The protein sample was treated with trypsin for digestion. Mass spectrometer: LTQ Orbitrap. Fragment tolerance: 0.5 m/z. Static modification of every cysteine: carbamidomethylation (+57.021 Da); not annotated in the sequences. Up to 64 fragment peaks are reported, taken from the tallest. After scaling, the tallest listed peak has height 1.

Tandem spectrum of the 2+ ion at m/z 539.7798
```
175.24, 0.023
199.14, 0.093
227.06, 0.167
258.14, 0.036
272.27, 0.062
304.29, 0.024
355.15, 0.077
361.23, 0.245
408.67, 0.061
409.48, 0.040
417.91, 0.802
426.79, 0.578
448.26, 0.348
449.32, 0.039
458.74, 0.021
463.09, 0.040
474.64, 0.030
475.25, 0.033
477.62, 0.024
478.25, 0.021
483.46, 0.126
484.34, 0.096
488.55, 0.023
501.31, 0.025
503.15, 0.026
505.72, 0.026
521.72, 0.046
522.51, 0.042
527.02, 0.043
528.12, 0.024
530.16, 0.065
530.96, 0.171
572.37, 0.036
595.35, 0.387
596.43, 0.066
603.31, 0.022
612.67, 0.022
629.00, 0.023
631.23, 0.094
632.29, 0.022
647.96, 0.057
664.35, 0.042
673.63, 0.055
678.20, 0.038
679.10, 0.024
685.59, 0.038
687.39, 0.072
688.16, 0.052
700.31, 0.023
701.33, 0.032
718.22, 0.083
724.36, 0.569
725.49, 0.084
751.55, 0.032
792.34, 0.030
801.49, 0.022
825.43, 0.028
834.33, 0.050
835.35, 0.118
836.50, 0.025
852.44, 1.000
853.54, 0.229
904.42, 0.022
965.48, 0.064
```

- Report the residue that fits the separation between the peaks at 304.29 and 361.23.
  The spacing of 56.94 matches glycine (G), whose residue mass is 57.02.

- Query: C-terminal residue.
  That is arginine (R).

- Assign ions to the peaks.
  175.24 (y1 +R); 304.29 (y2 +E); 361.23 (y3 +G); 448.26 (y4 +S); 595.35 (y5 +F); 724.36 (y6 +E); 852.44 (y7 +Q); 426.79 (y7++); 965.48 (y8 +L); 483.46 (y8++); 227.06 (b2 +IL); 484.34 (b4 +QE); 631.23 (b5 +F); 904.42 (b8 +SGE); 834.33 (y7-H2O); 835.35 (y7-NH3); 417.91 (y7-H2O++); 700.31 (b6-H2O); 701.33 (b6-NH3); 199.14 (a2); 530.96 (precursor-H2O++); 449.32 (y4 isotope); 596.43 (y5 isotope); 632.29 (b5 isotope); 725.49 (y6 isotope); 836.50 (y7-NH3 isotope); 853.54 (y7 isotope)

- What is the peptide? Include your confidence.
  ILQEFSGER
Match probability: 99%

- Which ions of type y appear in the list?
  y1, y2, y3, y4, y5, y6, y7 and y8.